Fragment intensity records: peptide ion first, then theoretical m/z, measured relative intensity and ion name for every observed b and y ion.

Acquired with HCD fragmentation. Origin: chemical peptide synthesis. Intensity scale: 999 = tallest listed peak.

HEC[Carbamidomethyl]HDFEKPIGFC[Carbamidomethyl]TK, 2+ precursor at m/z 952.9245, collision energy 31
BEGIN PEAKS
(147.113 40) <y1>
(248.160 140) <y2>
(267.109 529) <b2>
(408.191 410) <y3>
(427.139 170) <b3>
(555.260 150) <y4>
(564.198 120) <b4>
(590.746 30) <b9++>
(612.281 529) <y5>
(647.288 20) <b10++>
(675.798 30) <b11++>
(679.225 360) <b5>
(725.365 80) <y6>
(739.858 50) <y12++>
(749.333 60) <b12++>
(819.874 200) <y13++>
(822.418 999) <y7>
(826.294 170) <b6>
(829.348 100) <b13++>
(879.872 30) <b14++>
(884.395 80) <y14++>
(950.513 250) <y8>
(955.336 310) <b7>
(1079.555 90) <y9>
(1083.431 320) <b8>
(1180.484 50) <b9>
(1226.624 210) <y10>
(1293.568 130) <b10>
(1341.651 170) <y11>
(1350.590 50) <b11>
(1478.710 150) <y12>
(1497.658 70) <b12>
(1638.740 140) <y13>
END PEAKS

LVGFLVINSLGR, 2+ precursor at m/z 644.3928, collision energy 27
BEGIN PEAKS
(175.119 40) <y1>
(213.160 360) <b2>
(232.140 60) <y2>
(270.181 220) <b3>
(345.224 30) <y3>
(417.250 270) <b4>
(432.257 80) <y4>
(436.272 30) <y8++>
(530.334 180) <b5>
(546.299 270) <y5>
(587.851 30) <y11++>
(629.402 90) <b6>
(659.383 709) <y6>
(742.486 20) <b7>
(758.452 799) <y7>
(871.536 629) <y8>
(1018.604 100) <y9>
(1075.626 999) <y10>
(1174.694 40) <y11>
END PEAKS

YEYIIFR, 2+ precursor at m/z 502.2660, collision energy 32
BEGIN PEAKS
(175.119 190) <y1>
(293.113 340) <b2>
(322.187 100) <y2>
(435.271 290) <y3>
(456.177 40) <b3>
(548.355 300) <y4>
(711.419 999) <y5>
(840.461 280) <y6>
END PEAKS